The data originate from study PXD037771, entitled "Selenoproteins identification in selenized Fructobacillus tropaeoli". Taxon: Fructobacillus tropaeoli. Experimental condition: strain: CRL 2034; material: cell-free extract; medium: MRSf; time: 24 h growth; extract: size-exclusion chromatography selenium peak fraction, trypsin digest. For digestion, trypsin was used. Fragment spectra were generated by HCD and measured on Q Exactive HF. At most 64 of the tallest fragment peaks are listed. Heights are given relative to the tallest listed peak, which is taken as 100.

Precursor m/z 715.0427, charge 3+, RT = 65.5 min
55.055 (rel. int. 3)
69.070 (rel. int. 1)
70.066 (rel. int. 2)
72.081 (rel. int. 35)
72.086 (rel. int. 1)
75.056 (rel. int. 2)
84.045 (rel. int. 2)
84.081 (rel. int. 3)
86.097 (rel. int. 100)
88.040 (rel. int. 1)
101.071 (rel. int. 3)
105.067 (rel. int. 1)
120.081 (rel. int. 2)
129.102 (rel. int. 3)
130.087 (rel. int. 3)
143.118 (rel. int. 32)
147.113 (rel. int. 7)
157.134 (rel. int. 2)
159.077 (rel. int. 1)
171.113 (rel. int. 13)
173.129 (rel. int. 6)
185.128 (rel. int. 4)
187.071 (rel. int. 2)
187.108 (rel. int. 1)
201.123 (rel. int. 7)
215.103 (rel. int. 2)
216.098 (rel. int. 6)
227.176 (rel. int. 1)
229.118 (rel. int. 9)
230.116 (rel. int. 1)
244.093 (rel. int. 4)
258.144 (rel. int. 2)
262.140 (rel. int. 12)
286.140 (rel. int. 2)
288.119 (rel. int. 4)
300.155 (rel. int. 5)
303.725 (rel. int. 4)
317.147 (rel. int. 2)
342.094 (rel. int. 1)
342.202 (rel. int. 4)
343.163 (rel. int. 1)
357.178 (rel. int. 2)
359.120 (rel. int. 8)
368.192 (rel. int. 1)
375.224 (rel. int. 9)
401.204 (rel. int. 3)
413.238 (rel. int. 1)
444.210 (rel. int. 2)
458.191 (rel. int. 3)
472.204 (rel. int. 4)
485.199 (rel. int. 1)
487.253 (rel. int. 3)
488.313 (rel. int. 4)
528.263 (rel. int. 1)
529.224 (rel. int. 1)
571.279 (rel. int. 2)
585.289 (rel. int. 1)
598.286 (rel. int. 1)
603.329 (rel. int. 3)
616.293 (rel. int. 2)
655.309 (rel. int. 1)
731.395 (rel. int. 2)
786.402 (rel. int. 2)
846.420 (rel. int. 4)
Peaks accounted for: 72.081 [Imm-V], 84.045 [Imm-E-H2O], 84.081 [Imm-K-NH3], 86.097 [Imm-L/I], 88.040 [Imm-D], 101.071 [Imm-Q], 129.102 [y1-H2O], 130.087 [y1-NH3], 143.118 [a2], 147.113 [y1], 157.134 [int(LA-CO)], 159.077 [int(TG)], 171.113 [b2], 173.129 [int(IS-CO)], 185.128 [int(LA)], 187.071 [int(GE)], 187.108 [int(VD-CO)], 201.123 [int(IS)], 215.103 [int(VD)], 216.098 [int(SQ)], 227.176 [int(IL)], 229.118 [int(LD)], 230.116 [int(QT)], 244.093 [int(DQ)], 258.144 [b3], 262.140 [y2], 286.140 [int(AVD)], 288.119 [int(TGE)], 300.155 [int(GEI)], 317.147 [int(SQT)], 342.202 [int(ILD)], 343.163 [int(VDQ)], 357.178 [int(QDI)], 359.120 [int(DQD)], 368.192 [b4-H2O], 375.224 [y3], 401.204 [int(TGEI)], 413.238 [int(GEIL)], 458.191 [int(VDQD)], 472.204 [int(DQDI)], 487.253 [b5], 488.313 [y4], 603.329 [y5], 655.309 [b7-H2O], 731.395 [y6], 786.402 [b8], 846.420 [y7]
Plausible peptides:
- GISQTGEILDLAVDQDIIDK: 98%
Calculated monoisotopic mass: 2142.1056 Da | Precursor error: +0.3 ppm | Share of listed intensity explained: 92% | Backbone bonds with an ion: 11 of 19 | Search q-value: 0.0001 | From protein: Protein RecA (recA, A0A3F3H6V3) | Location: 276-295